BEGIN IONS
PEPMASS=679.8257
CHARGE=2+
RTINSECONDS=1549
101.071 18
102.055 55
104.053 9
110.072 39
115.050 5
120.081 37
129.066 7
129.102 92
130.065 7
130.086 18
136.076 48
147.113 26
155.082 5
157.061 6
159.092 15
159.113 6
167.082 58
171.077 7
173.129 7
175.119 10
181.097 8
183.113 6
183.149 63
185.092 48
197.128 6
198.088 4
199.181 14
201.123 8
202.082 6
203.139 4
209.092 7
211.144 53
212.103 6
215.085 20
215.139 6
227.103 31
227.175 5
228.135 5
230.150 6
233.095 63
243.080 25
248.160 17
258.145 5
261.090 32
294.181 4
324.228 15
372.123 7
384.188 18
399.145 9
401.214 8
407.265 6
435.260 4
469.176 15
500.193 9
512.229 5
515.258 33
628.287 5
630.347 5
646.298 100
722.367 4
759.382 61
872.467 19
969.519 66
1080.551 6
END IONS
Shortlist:
- EMEPLIMNH[+15.9949]TK - very likely, 90%
- EMEPLIM[+15.9949]NHTK - long shot, 10%
Modified residues: oxidation on H9; Molecular formula: C57H95N15O19S2; Mass error: -0.1 ppm; Cleavages seen: 9 of 10; Source protein: 60S ribosomal protein L32 (PF3D7_0903900, Q8I3B0); Residues: 81-91; Species: Plasmodium falciparum
Assigned peaks, assuming the first:
* 147.11 = y1+
* 248.16 = y2+
* 401.21 = y3+
* 515.26 = y4+
* 646.30 = y5+
* 759.38 = y6+
* 872.47 = y7+
* 969.52 = y8+
* 261.09 = b2+
* 129.10 = y1-H2O+
* 130.09 = y1-NH3+
* 230.15 = y2-H2O+
* 384.19 = y3-NH3+
* 628.29 = y5-H2O+
* 1080.55 = y9-H2O+
* 243.08 = b2-H2O+
* 372.12 = b3-H2O+
* 469.18 = b4-H2O+
* 102.06 = a1+
* 233.10 = a2+
* 183.15 = internal PL-CO
* 199.18 = internal LI-CO
* 209.09 = internal EP-H2O
* 211.14 = internal PL
* 227.10 = internal EP
* 227.18 = internal LI
* 324.23 = internal PLI
* 399.15 = internal MNH[+15.9949]
* 500.19 = internal MNH[+15.9949]T
* 512.23 = internal IMNH[+15.9949]
* 722.37 = internal PLIMNH[+15.9949]
* 104.05 = imm. M
* 110.07 = imm. H

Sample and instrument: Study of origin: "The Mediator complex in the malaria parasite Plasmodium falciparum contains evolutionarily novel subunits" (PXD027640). The sample was obtained from Plasmodium falciparum 3D7. The sample: strain: 3D7; genotype: PfMed31 HA-tagged; treatment: bait: PfMed31-HA. The digesting enzyme was trypsin. The mass spectrometer used for acquisition was Q Exactive.